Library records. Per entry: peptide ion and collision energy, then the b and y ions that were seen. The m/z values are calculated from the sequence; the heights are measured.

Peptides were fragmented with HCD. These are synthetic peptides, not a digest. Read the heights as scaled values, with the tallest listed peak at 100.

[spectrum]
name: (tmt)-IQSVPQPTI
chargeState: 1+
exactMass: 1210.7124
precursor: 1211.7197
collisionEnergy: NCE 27
# mz, height %, annotation
330.202, 9, y3
343.254, 3, b1
471.313, 6, b2
555.314, 13, y5
558.345, 16, b3
654.382, 2, y6
657.413, 100, b4
754.466, 2, b5
869.473, 1, y8
882.525, 23, b6
1080.625, 3, b8

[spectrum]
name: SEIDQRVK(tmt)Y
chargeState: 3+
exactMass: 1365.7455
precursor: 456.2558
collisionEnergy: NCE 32
# mz, height %, annotation
182.081, 9, y1
217.082, 19, b2
397.758, 2, y4^2+
461.787, 100, y5^2+
519.301, 46, y6^2+
539.339, 8, y2
575.843, 91, y7^2+
593.343, 3, b8^2+
638.407, 6, y3
640.364, 14, y8^2+

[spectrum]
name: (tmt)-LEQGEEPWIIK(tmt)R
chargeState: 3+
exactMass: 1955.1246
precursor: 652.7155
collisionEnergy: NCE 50
# mz, height %, annotation
175.119, 86, y1
343.254, 75, b1
472.297, 100, b2
521.342, 11, y6^2+
532.377, 11, y2
600.355, 57, b3
645.461, 11, y3
657.377, 68, b4
758.545, 7, y4
786.419, 71, b5
915.462, 46, b6
944.624, 7, y5
1012.515, 7, b7
1041.677, 18, y6

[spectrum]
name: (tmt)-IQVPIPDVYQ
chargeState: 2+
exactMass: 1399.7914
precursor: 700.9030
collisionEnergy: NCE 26
# mz, height %, annotation
147.076, 23, y1
310.140, 37, y2
343.254, 1, b1
409.208, 2, y3
471.313, 3, b2
570.381, 28, b3
621.288, 34, y5
667.434, 3, b4
780.518, 100, b5
831.425, 5, y7
992.598, 29, b7
1091.666, 54, b8
1254.729, 26, b9

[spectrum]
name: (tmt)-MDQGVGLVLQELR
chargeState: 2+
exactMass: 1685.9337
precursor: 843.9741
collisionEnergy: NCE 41
# mz, height %, annotation
175.119, 68, y1
288.203, 71, y2
361.211, 29, b1
379.232, 3, y6^2+
417.246, 7, y3
476.238, 100, b2
545.304, 10, y4
604.296, 23, b3
658.388, 12, y5
661.318, 49, b4
757.457, 10, y6
760.386, 26, b5
817.408, 89, b6
870.541, 5, y7
927.562, 24, y8
930.492, 66, b7
1026.631, 8, y9
1029.560, 36, b8
1083.652, 21, y10
1142.644, 11, b9
1211.711, 50, y11
1270.703, 4, b10
1326.738, 16, y12
1399.745, 3, b11